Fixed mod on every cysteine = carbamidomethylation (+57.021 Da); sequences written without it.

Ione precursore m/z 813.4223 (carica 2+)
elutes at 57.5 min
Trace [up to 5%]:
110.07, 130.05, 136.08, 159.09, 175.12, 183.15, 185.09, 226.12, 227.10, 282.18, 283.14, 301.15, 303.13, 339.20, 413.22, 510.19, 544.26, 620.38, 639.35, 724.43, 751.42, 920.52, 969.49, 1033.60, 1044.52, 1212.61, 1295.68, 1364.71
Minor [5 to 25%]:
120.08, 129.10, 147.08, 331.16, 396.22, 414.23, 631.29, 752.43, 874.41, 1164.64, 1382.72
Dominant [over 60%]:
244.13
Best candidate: GDKLPLGAPALMMSPQ
Reliability: confident
Modifications: none | Precursor mass error: -1.0 ppm | Matched intensity: 83% | Bond coverage: 9 of 15 | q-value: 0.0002 | Observed mass: 1624.830 Da | Specificity: one end was not made by the enzyme | Residues the ladder does not order: G1-K3, P5-A8, P9-A10
Annotation: [(147.08, "y(1) +Q"), (244.13, "y(2) +P"), (331.16, "y(3) +S"), (874.41, "y(8)"), (1212.61, "y(12)"), (301.15, "b(3) +GDK"), (414.23, "b(4) +L"), (752.43, "b(8)"), (920.52, "b(10) +PA"), (1033.60, "b(11) +L"), (1164.64, "b(12) +M"), (1295.68, "b(13) +M"), (1382.72, "b(14) +S"), (130.05, "y(1)-17"), (226.12, "y(2)-18"), (227.10, "y(2)-17"), (283.14, "b(3)-18"), (396.22, "b(4)-18"), (1364.71, "b(14)-18"), (724.43, "a(8)"), (185.09, "int SP"), (282.18, "int PAL"), (339.20, "int PLGA"), (413.22, "int PALM"), (544.26, "int PALMM"), (631.29, "int PALMMS")]

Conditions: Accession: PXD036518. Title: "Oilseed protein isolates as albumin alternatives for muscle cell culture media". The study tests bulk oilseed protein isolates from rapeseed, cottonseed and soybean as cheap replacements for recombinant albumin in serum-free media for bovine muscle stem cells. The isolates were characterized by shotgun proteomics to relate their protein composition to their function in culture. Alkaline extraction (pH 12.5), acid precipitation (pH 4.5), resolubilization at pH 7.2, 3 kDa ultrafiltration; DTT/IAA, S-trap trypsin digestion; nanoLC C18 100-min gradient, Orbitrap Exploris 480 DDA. The sample: organism: Brassica napus; material: rapeseed protein isolate; extract: alkaline extraction, acid precipitation, soluble at pH 7.2, ultrafiltration 3 kDa. Digestion of the proteins employed trypsin. Note that the data were acquired on Orbitrap Exploris 480 with HCD fragmentation.